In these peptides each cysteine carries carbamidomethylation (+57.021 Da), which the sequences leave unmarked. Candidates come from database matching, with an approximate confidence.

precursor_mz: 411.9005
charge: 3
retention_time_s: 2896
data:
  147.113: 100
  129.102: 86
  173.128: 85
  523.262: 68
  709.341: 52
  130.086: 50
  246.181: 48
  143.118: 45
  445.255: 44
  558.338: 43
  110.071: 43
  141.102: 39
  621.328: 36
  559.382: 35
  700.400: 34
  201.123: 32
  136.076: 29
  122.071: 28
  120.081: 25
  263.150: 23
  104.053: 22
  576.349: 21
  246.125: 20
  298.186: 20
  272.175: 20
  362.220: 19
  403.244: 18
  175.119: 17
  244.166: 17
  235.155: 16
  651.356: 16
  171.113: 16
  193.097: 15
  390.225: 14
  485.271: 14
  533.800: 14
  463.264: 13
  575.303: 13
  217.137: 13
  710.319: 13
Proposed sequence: LSIGYPGKGDVK [90%]
Mods: none | Formula: C56H92N14O17 | Calculated mass: 1232.6765 Da | Cleavages seen: 4 of 11 | Order taken from the database: L1-S2, I3-Y5, P6-D10
Labelled peaks: 129.102 y1-H2O+ | 130.086 y1-NH3+ | 136.076 Y immonium | 147.113 y1+ | 173.128 a2+ | 201.123 b2+ | 246.181 y2+ | 700.400 y7+

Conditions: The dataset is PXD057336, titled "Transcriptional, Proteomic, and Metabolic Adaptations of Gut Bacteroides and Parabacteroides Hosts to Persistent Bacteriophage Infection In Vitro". Protease for the digest: trypsin. Tandem mass spectra were obtained on Orbitrap Exploris 480 by means of HCD fragmentation.